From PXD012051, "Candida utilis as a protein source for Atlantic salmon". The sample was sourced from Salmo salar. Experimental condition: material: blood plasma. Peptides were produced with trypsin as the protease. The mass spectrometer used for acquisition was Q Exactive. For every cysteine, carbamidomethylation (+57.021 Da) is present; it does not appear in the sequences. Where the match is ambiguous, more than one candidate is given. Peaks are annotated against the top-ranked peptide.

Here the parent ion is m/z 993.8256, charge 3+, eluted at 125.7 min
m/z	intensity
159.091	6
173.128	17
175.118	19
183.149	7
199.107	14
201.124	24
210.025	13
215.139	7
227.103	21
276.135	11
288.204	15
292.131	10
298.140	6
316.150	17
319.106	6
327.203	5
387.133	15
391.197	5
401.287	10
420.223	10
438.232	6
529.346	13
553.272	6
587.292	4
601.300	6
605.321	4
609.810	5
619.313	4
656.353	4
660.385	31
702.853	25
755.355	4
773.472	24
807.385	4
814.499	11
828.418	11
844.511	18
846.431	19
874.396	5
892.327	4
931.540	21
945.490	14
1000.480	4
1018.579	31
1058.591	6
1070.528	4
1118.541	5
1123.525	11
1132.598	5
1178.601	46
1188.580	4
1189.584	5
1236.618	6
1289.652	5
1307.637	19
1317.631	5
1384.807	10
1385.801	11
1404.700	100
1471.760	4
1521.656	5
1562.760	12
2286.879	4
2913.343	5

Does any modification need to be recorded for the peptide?
The answer is no.

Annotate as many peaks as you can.
y1+ = 175.118 | y2+ = 288.204 | y3+ = 401.287 | y4+ = 529.346 | y5+ = 660.385 | y6+ = 773.472 | y7+ = 844.511 | y8+ = 931.540 | y9+ = 1018.579 | y10+ = 1178.601 | y11+ = 1307.637 | y12+ = 1404.700 | y12++ = 702.853 | y14+ = 1562.760 | b8+ = 846.431 | b10+ = 1058.591 | b8-H2O+ = 828.418 | int(TP) = 199.107 | int(LT) = 215.139 | int(PE) = 227.103 | int(YQ) = 292.131 | int(CGT) = 319.106 | int(PEC) = 387.133 | int(YQV) = 391.197

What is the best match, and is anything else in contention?
VSGPLTYQVLAQCGTPECSSAIMQILR
Assignment confidence: confident

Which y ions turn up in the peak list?
y1, y2, y3, y4, y5, y6, y7, y8, y9, y10, y11, y12 and y14.

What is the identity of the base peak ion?
Ion: y12+. m/z: 1404.700. Corresponds to the last 12 residues (PECSSAIMQILR), charge 1+.

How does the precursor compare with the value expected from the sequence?
That is an error of -3.8 ppm, since the calculated m/z is 993.8294.